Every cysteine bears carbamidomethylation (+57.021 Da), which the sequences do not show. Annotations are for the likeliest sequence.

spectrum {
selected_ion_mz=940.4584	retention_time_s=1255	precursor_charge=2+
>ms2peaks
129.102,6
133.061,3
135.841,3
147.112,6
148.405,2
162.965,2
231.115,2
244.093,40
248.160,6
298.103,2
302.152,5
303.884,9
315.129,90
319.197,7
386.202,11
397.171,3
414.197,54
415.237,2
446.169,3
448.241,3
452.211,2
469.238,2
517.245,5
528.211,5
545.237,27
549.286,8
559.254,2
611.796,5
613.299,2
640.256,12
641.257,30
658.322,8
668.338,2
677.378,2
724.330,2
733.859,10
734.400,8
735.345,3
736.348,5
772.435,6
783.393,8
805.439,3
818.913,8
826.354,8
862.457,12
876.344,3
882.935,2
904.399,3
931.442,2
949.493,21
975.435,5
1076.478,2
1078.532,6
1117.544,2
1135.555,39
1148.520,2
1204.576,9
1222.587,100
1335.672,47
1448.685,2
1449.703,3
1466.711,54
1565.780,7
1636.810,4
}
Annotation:
- y13+, 1222.587
- b3+, 315.129
- y15+, 1466.711
- b4+, 414.197
- y14+, 1335.672
- b2+, 244.093
- y12+, 1135.555
- b5+, 545.237
- y10+, 949.493
- y9+, 862.457
- a4+, 386.202
- y15++, 733.859
- y13-H2O+, 1204.576
- y7+, 734.400
- b6+, 658.322
- y17++, 818.913
- y16++, 783.393
- y5+, 549.286
- y16+, 1565.780
- y3+, 319.197
- y11+, 1078.532
- y2+, 248.160
- y1-H2O+, 129.102
- y1+, 147.112
- b5-NH3+, 528.211
- int. AVM, 302.152
- y13++, 611.796
- a5+, 517.245
- y17+, 1636.810
- y8+, 805.439
- b4-NH3+, 397.171
- y4+, 448.241
- precursor-H2O++, 931.442
- y14++, 668.338
- b3-NH3+, 298.103
- int. VM, 231.115
- y12-H2O+, 1117.544
- y6+, 677.378
- y18++, 882.935
- int. AVMI, 415.237
Rank 1: DQAVMISGESGAGKTEATK
Chance of being right: 99%
Lower-ranked matches: none close
Chemical formula: C76H130N22O31S
Mass error: +1.6 ppm
Intensity explained: 85%
Bond coverage: 18 of 18
Protein: Unconventional myosin-Ic (MYO1C, O00159)
Taxon: Homo sapiens
Precursor neutral mass: 1878.902 Da
Residues the ladder does not order: none

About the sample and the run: Sample origin: Homo sapiens. Sample details: material: right atrium biopsy; clinical group: mitral valve regurgitation; fraction: 1. For digestion, trypsin was used. Data were collected with HCD fragmentation on Q Exactive.